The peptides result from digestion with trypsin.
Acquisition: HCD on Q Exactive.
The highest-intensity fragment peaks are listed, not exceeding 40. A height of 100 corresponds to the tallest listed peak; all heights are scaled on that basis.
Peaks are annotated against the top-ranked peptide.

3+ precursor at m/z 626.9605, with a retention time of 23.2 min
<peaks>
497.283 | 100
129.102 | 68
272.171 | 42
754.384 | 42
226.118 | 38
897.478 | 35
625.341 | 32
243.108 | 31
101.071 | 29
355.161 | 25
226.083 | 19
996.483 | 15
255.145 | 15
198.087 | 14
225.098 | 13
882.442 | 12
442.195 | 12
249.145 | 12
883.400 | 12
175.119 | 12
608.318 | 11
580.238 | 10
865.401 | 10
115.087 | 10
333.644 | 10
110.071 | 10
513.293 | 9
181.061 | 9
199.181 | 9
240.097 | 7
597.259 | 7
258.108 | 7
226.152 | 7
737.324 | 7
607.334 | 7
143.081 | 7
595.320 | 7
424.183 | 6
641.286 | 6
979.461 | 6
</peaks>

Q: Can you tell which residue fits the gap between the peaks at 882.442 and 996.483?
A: The match is asparagine (N): gap 114.041, residue mass 114.043.

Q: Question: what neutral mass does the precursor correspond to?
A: Using (m/z − 1.00728) × 3, the mass is 1877.860 Da.

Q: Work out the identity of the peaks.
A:
ion	m/z
y1+ +R	175.119
y2+ +P	272.171
y4+ +PQ	497.283
y4++	249.145
y5+ +Q	625.341
y6+ +E	754.384
y7+ +Q	882.442
y8+ +N	996.483
b2+ +QN	243.108
b5+ +PQE	597.259
y2-NH3+	255.145
y5-NH3+	608.318
y8-NH3+	979.461
b2-H2O+	225.098
b2-NH3+	226.083
b5-NH3+	580.238
b7-H2O+	737.324
a1+	101.071
int(PQ)	226.118
int(QE-H2O)	240.097
int(QE)	258.108
int(PQE)	355.161
int(PQES)	442.195
int(PQESAQ)	641.286

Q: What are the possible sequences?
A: QNPQESAQNQEQPQPR
Estimated confidence: 99%
Could also be: none found

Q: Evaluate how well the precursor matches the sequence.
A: The expected m/z is 626.9611, making the error -1.0 ppm.

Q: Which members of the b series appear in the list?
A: b2 and b5.